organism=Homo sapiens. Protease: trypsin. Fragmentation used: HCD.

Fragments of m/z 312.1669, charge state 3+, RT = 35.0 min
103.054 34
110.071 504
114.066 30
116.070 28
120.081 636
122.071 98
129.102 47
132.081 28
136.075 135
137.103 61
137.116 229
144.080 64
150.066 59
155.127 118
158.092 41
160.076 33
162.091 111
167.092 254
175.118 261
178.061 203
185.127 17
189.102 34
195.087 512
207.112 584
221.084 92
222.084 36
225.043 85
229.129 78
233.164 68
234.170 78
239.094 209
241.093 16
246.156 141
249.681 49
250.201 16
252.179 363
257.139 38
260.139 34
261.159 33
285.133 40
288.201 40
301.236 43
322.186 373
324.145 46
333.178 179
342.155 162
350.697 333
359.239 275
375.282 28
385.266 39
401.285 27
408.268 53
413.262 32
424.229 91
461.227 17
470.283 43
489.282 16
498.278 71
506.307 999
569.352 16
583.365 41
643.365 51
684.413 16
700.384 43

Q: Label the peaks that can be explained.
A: y1 +R at 175.118; y2 +A at 246.156; y3 +I at 359.239; y4 +F at 506.307; y5 +H at 643.365; y5++ at 322.186; y6 +G at 700.384; y6++ at 350.697; y7++ +F at 424.229; y1-NH3 at 158.092; y2-NH3 at 229.129; y4-NH3 at 489.282; a2 at 207.112; int(GH-CO) at 167.092; int(IA) at 185.127; int(GH) at 195.087; int(FI-CO) at 233.164; int(HF-CO) at 257.139; int(FI) at 261.159; int(HF) at 285.133; int(FGH) at 342.155; imm H at 110.071; imm F at 120.081

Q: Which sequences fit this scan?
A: SFGHFIAR
ID confidence: 0.99

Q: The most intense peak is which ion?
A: The m/z 506.307 peak is y4, meaning the last 4 residues (FIAR), charge 1+.